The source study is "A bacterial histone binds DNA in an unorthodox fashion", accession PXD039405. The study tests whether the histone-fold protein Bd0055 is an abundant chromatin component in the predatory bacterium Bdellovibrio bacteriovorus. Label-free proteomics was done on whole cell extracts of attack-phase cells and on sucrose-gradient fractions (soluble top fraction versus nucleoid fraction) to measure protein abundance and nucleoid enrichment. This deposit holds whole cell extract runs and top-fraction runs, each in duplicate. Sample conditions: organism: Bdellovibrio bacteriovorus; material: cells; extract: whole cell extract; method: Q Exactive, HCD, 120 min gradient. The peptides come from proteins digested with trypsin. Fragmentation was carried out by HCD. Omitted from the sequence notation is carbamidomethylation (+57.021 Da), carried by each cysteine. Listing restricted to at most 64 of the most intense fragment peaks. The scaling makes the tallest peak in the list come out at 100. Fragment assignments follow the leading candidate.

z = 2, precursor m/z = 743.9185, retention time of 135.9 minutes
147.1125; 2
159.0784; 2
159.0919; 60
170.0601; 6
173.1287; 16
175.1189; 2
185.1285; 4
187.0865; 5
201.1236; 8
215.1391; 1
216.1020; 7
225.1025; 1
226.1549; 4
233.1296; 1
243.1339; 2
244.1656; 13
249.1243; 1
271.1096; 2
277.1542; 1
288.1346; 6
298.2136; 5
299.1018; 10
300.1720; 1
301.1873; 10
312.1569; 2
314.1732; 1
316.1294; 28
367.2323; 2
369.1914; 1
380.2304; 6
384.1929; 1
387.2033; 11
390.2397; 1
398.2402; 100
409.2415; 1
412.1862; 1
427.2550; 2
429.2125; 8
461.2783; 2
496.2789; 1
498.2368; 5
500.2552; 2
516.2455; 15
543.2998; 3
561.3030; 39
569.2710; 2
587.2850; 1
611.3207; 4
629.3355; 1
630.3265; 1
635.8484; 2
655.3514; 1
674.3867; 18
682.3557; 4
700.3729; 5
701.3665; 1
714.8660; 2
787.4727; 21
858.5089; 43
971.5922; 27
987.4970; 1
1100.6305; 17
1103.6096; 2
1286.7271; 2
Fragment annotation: 147.1125 [y1 +K], 244.1656 [y2 +P], 301.1873 [y3 +G], 398.2402 [y4 +P], 561.3030 [y5 +Y], 674.3867 [y6 +L], 787.4727 [y7 +L], 858.5089 [y8 +A], 971.5922 [y9 +I], 1100.6305 [y10 +E], 201.1236 [b2 +SL], 387.2033 [b3 +W], 516.2455 [b4 +E], 629.3355 [b5 +I], 700.3729 [b6 +A], 226.1549 [y2-H2O], 380.2304 [y4-H2O], 369.1914 [b3-H2O], 498.2368 [b4-H2O], 611.3207 [b5-H2O], 682.3557 [b6-H2O], 173.1287 [a2], 185.1285 [int IA], 215.1391 [int EI-CO], 243.1339 [int EI], 277.1542 [int LY], 288.1346 [int WE-CO], 298.2136 [int IAL], 300.1720 [int LW], 314.1732 [int EIA], 316.1294 [int WE], 390.2397 [int LLY], 427.2550 [int EIAL], 429.2125 [int LWE], 461.2783 [int ALLY], 159.0919 [immonium W]
Proposed peptide: SLWEIALLYPGPK (0.99)
Elemental formula: C73H111N15O18; Calculated mass: 1485.8232 Da; Matched intensity: 88%; Organism: Bdellovibrio bacteriovorus